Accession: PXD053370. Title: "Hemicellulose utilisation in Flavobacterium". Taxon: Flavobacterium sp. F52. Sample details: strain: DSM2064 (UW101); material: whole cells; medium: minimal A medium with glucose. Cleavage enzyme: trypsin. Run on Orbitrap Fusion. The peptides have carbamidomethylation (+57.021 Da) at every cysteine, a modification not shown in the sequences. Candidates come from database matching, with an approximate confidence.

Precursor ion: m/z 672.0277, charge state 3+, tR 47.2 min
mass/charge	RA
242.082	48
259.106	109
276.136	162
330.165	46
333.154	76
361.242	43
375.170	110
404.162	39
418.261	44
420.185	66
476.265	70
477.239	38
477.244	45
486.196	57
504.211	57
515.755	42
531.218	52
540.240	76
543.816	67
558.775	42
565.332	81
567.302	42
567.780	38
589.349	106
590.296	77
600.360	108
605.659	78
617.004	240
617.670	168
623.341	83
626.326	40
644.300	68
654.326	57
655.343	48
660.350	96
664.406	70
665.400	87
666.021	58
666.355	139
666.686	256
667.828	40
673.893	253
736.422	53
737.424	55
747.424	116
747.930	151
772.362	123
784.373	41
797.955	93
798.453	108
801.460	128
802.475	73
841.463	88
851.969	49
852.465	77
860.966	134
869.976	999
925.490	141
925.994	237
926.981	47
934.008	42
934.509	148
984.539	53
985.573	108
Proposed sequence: FQGSTFFLTLAHVFSLAK - 0.99
Mods: none; Formula: C98H144N22O24; Calculated monoisotopic mass: 2013.0724 Da; Explained intensity: 59%; Bond coverage: 13 of 17; Precursor neutral mass: 2013.061 Da; Residues the ladder does not order: L10-A11, S15-K18
Fragment matches: 259.11: b2-NH3, 276.14: b2, 333.15: b3, 418.26: y4, 420.19: b4, 504.21: b5-NH3, 543.82: y10++, 565.33: y5, 600.36: y11++, 664.41: y6, 666.02: precursor-H2O+++, 666.36: precursor-NH3+++, 666.69: precursor-NH3+++ 13C, 673.89: y12++, 747.42: y13++, 747.93: y13++ 13C, 797.96: y14++, 798.45: y14++ 13C, 801.46: y7, 841.46: y15++, 860.97: y16-H2O++, 869.98: y16++, 925.49: b17-H2O++, 925.99: b17-H2O++ 13C, 934.01: y17++, 985.57: y9